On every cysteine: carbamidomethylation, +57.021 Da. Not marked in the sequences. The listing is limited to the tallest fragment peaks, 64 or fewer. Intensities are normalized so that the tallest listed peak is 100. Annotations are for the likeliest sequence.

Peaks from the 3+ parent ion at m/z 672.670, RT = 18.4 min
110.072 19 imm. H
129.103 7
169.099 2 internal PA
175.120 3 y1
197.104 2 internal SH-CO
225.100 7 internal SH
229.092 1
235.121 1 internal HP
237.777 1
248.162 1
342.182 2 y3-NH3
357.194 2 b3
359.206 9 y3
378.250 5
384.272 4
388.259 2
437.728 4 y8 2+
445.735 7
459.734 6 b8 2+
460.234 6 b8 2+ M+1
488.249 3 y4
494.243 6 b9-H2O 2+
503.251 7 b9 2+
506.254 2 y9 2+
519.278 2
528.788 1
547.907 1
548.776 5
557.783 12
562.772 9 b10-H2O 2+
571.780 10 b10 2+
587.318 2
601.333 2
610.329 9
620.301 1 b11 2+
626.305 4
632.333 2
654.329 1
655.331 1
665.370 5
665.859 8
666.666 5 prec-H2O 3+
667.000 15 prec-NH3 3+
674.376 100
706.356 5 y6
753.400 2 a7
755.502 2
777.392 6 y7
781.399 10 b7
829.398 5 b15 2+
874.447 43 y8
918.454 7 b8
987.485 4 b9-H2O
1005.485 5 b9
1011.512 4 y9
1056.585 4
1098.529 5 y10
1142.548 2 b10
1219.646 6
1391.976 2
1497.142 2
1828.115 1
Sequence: RAESHSLHSHPAAFEPSR (0.99)
PTMs: none | Elemental formula: C86H130N30O27 | Monoisotopic mass: 2014.9722 Da | Explained intensity: 52% | Protein match: Genetic suppressor element 1 (GSE1, Q14687)

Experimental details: The sample under study is from Homo sapiens. The sample: extract: whole proteome; method: triplex SILAC (light/medium/heavy), basic reversed-phase fractionation, Q Exactive; silac mix: light DMSO, medium lenalidomide 1 uM, heavy lenalidomide 10 uM; fraction: 20. Proteins were digested with trypsin. The fragments were produced by HCD.